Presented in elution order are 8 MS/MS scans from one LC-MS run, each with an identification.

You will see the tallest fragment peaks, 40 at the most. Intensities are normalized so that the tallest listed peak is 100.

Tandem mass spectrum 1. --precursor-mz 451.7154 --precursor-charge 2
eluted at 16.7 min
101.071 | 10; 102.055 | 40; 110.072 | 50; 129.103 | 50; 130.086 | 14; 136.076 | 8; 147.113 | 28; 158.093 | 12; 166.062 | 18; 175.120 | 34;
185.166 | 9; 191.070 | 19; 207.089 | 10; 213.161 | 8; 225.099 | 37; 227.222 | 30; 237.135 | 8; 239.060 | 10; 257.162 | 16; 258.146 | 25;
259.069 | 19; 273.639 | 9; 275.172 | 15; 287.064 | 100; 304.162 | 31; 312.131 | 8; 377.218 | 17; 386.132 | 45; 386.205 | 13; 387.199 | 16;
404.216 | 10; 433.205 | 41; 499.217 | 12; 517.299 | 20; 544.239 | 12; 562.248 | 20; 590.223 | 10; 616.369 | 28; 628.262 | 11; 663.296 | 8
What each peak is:
| m/z | ion |
|---|---|
| 147.113 | y1 |
| 275.172 | y2 |
| 404.216 | y3 |
| 517.299 | y4 |
| 616.369 | y5 |
| 377.218 | y6^2+ |
| 287.064 | b2 |
| 386.132 | b3 |
| 499.217 | b4 |
| 628.262 | b5 |
| 129.103 | y1-H2O |
| 130.086 | y1-NH3 |
| 257.162 | y2-H2O |
| 258.146 | y2-NH3 |
| 386.205 | y3-H2O |
| 259.069 | a2 |
| 185.166 | int. VI-CO |
| 213.161 | int. VI |
| 237.135 | int. HV |
| 101.071 | immonium Q |
| 102.055 | immonium E |
| 110.072 | immonium H |
Rank 1: C[+45.9877]HVIEQK - good, 90%
Protein's organism: Danio rerio

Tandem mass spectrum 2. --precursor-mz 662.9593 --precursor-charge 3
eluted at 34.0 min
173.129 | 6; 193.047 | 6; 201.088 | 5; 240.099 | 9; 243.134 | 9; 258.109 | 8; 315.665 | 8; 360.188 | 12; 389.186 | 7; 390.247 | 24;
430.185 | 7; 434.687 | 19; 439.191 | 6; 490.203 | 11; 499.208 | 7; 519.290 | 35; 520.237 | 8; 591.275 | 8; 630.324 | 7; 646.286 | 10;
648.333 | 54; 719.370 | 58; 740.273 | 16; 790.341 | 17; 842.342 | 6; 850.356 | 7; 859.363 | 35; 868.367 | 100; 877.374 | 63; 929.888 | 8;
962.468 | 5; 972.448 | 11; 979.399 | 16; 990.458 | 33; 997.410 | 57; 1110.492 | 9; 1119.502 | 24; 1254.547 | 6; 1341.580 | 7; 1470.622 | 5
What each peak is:
| m/z | ion |
|---|---|
| 390.247 | y3 |
| 519.290 | y4 |
| 648.333 | y5 |
| 719.370 | y6 |
| 360.188 | y6^2+ |
| 868.367 | y7 |
| 434.687 | y7^2+ |
| 997.410 | y8 |
| 499.208 | y8^2+ |
| 1110.492 | y9 |
| 1254.547 | y11 |
| 1341.580 | y12 |
| 1470.622 | y13 |
| 929.888 | y16^2+ |
| 389.186 | b3 |
| 646.286 | b5 |
| 790.341 | b7 |
| 877.374 | b8 |
| 439.191 | b8^2+ |
| 990.458 | b9 |
| 1119.502 | b10 |
| 630.324 | y5-H2O |
| 315.665 | y5-H2O^2+ |
| 850.356 | y7-H2O |
| 979.399 | y8-H2O |
| 490.203 | y8-H2O^2+ |
| 859.363 | b8-H2O |
| 430.185 | b8-H2O^2+ |
| 972.448 | b9-H2O |
| 962.468 | a9 |
| 201.088 | int. AE |
| 240.099 | int. EQ-H2O |
| 243.134 | int. LE |
| 258.109 | int. EQ |
Rank 1: KMEQESGSLEC[+45.9877]AEESRK - good, 90%
Protein's organism: Danio rerio

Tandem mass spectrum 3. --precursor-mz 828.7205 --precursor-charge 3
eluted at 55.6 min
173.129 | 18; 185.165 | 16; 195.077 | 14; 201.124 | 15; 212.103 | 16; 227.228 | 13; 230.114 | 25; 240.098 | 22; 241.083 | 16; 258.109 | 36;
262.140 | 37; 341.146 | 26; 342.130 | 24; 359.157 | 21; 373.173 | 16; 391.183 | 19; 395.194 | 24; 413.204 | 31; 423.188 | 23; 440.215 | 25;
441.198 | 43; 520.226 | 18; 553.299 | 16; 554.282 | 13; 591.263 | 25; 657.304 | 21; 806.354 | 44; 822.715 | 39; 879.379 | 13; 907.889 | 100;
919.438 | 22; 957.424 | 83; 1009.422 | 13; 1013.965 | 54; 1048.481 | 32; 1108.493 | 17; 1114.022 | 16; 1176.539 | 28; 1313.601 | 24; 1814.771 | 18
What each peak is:
| m/z | ion |
|---|---|
| 262.140 | y2 |
| 391.183 | y3 |
| 520.226 | y4 |
| 591.263 | y5 |
| 806.354 | y7 |
| 919.438 | y8 |
| 1048.481 | y9 |
| 1176.539 | y10 |
| 1313.601 | y11 |
| 657.304 | y11^2+ |
| 879.379 | y15^2+ |
| 1814.771 | y16 |
| 907.889 | y16^2+ |
| 957.424 | y17^2+ |
| 1013.965 | y18^2+ |
| 1114.022 | y20^2+ |
| 258.109 | b2 |
| 359.157 | b3 |
| 373.173 | y3-H2O |
| 240.098 | b2-H2O |
| 241.083 | b2-NH3 |
| 341.146 | b3-H2O |
| 342.130 | b3-NH3 |
| 440.215 | b4-H2O |
| 441.198 | b4-NH3 |
| 553.299 | b5-H2O |
| 554.282 | b5-NH3 |
| 230.114 | a2 |
| 822.715 | prec-H2O^3+ |
| 173.129 | int. TV-CO |
| 201.124 | int. TV |
Rank 1: QETVIVGGEEEHQEISQAEEDK - firm, 99%
Modifications: none | Error: +3.9 ppm | Protein's organism: Danio rerio

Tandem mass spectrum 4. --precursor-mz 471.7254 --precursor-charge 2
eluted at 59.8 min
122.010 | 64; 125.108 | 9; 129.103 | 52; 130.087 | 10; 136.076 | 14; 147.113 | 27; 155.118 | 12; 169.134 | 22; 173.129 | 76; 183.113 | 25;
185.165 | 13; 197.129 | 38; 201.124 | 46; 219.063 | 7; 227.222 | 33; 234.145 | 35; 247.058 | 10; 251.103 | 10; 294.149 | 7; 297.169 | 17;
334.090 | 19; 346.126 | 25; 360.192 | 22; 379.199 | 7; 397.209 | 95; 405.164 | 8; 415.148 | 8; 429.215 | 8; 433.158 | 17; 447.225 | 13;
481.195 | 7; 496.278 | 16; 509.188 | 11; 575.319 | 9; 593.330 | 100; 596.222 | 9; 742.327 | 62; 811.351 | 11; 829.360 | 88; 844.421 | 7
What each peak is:
| m/z | ion |
|---|---|
| 147.113 | y1 |
| 234.145 | y2 |
| 397.209 | y3 |
| 496.278 | y4 |
| 593.330 | y5 |
| 297.169 | y5^2+ |
| 742.327 | y6 |
| 829.360 | y7 |
| 201.124 | b2 |
| 129.103 | y1-H2O |
| 130.087 | y1-NH3 |
| 379.199 | y3-H2O |
| 575.319 | y5-H2O |
| 811.351 | y7-H2O |
| 183.113 | b2-H2O |
| 173.129 | a2 |
| 169.134 | int. PV-CO |
| 197.129 | int. PV |
| 219.063 | int. C[+45.9877]P-CO |
| 247.058 | int. C[+45.9877]P |
| 251.103 | int. YS |
| 334.090 | int. SC[+45.9877]P |
| 346.126 | int. C[+45.9877]PV |
| 360.192 | int. PVY |
| 433.158 | int. SC[+45.9877]PV |
| 447.225 | int. PVYS |
| 509.188 | int. C[+45.9877]PVY |
| 136.076 | immonium Y |
Rank 1: LSC[+45.9877]PVYSK - good, 90%

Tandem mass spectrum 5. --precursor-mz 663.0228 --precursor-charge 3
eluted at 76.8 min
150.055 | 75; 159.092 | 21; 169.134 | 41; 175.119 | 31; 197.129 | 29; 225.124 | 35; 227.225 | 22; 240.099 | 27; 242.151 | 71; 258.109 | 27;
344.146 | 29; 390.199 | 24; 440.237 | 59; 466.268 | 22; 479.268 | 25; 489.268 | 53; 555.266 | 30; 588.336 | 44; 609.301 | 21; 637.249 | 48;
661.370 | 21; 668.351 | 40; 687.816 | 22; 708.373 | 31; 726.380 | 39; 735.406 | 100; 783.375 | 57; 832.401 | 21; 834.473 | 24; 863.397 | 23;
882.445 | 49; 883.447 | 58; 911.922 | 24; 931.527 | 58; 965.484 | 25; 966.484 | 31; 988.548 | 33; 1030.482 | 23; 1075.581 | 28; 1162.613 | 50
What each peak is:
| m/z | ion |
|---|---|
| 390.199 | y3 |
| 489.268 | y4 |
| 588.336 | y5 |
| 735.406 | y6 |
| 834.473 | y7 |
| 931.527 | y8 |
| 466.268 | y8^2+ |
| 988.548 | y9 |
| 1075.581 | y10 |
| 1162.613 | y11 |
| 726.380 | b8 |
| 609.301 | b7-H2O |
| 708.373 | b8-H2O |
Rank 1: LSQGGPSVVSSGPVFVVQDK - good, 95%
Modifications: none | Error: +2.2 ppm | Protein's organism: Danio rerio
Likely also present: LQQELDDLM[+15.9949]VDLDHQR [z=3] - y1 175.119, b2 242.151, y3 440.237, y4 555.266, y5 668.351, y6 783.375, y7 882.445

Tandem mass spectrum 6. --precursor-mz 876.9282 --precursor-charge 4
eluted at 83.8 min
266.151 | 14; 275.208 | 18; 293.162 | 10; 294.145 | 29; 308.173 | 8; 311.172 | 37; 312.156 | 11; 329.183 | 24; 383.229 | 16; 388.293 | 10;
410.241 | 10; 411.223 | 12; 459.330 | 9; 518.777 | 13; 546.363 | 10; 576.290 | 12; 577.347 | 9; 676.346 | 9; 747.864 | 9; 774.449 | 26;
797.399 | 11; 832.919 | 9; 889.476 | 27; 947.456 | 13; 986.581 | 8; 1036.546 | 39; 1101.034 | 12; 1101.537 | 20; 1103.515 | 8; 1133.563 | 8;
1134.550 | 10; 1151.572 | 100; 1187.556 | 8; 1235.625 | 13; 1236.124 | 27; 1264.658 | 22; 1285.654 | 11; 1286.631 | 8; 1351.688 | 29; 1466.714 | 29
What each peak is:
| m/z | ion |
|---|---|
| 275.208 | y2 |
| 388.293 | y3 |
| 459.330 | y4 |
| 546.363 | y5 |
| 774.449 | y7 |
| 889.476 | y8 |
| 1036.546 | y9 |
| 518.777 | y9^2+ |
| 1151.572 | y10 |
| 576.290 | y10^2+ |
| 1264.658 | y11 |
| 1351.688 | y12 |
| 676.346 | y12^2+ |
| 1466.714 | y13 |
| 947.456 | y17^2+ |
| 1101.034 | y20^2+ |
| 1235.625 | y23^2+ |
| 329.183 | b3 |
| 1133.563 | y10-H2O |
| 1134.550 | y10-NH3 |
| 311.172 | b3-H2O |
| 312.156 | b3-NH3 |
| 410.241 | b4-H2O |
| 411.223 | b4-NH3 |
| 1187.556 | b12-H2O |
| 1286.631 | b13-H2O |
| 747.864 | b15-H2O^2+ |
| 797.399 | b16-H2O^2+ |
| 832.919 | b17-H2O^2+ |
| 308.173 | int. VHA |
| 1101.537 | y20^2+ isotope |
| 1236.124 | y23^2+ isotope |
Rank 1: QTVVNSC[+45.9877]GTVGLVHAVANNQDSIDFDNNSALKK - good, 90%
Protein's organism: Danio rerio

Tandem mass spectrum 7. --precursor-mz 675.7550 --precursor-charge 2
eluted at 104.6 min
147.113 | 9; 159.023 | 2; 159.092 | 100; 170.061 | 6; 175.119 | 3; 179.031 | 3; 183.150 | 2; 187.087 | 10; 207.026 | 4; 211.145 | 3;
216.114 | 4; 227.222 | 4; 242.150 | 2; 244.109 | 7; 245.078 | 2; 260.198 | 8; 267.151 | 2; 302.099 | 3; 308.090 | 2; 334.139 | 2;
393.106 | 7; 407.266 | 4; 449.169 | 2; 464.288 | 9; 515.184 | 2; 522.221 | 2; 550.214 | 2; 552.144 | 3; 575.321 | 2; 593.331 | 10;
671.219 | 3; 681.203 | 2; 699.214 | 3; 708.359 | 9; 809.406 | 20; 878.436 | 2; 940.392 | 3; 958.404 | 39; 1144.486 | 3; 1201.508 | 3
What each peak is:
| m/z | ion |
|---|---|
| 147.113 | y1 |
| 260.198 | y2 |
| 407.266 | y3 |
| 464.288 | y4 |
| 593.331 | y5 |
| 708.359 | y6 |
| 809.406 | y7 |
| 958.404 | y8 |
| 1144.486 | y9 |
| 1201.508 | y10 |
| 207.026 | b2 |
| 393.106 | b3 |
| 575.321 | y5-H2O |
| 940.392 | y8-H2O |
| 179.031 | a2 |
| 216.114 | int. GW-CO |
| 244.109 | int. GW |
| 245.078 | int. DE |
| 302.099 | int. DEG |
| 334.139 | int. EGF |
| 449.169 | int. DEGF |
| 159.092 | immonium W |
Rank 1: C[+45.9877]GWC[+45.9877]TDEGFLK - good, 90%
Protein's organism: Danio rerio

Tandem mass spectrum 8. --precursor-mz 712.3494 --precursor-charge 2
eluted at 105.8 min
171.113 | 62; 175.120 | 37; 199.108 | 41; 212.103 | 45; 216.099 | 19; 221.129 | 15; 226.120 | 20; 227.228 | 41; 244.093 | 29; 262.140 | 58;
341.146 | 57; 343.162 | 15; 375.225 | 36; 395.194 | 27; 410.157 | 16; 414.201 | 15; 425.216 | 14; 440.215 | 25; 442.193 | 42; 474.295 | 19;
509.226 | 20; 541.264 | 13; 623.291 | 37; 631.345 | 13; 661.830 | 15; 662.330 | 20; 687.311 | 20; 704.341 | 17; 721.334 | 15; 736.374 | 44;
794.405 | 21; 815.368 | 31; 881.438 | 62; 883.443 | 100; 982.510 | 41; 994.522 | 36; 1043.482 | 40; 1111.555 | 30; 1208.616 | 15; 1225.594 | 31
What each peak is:
| m/z | ion |
|---|---|
| 262.140 | y2 |
| 375.225 | y3 |
| 474.295 | y4 |
| 623.291 | y5 |
| 736.374 | y6 |
| 883.443 | y7 |
| 982.510 | y8 |
| 1111.555 | y9 |
| 1225.594 | y10 |
| 661.830 | y11^2+ |
| 199.108 | b2 |
| 442.193 | b4 |
| 541.264 | b5 |
| 171.113 | a2 |
| 414.201 | a4 |
| 212.103 | int. PN |
| 216.099 | int. NE-CO |
| 244.093 | int. NE |
| 341.146 | int. PNE |
| 343.162 | int. NEV |
| 410.157 | int. FLC[+45.9877] |
| 440.215 | int. PNEV |
| 509.226 | int. VFLC[+45.9877] |
| 662.330 | y11^2+ isotope |
Rank 1: TPNEVFLC[+45.9877]VLDK - good, 90%
Protein's organism: Danio rerio

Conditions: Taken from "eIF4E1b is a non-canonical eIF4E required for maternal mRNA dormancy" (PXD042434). Organism: Danio rerio. The protein sample was treated with trypsin for digestion. The peptide ions were fragmented by HCD.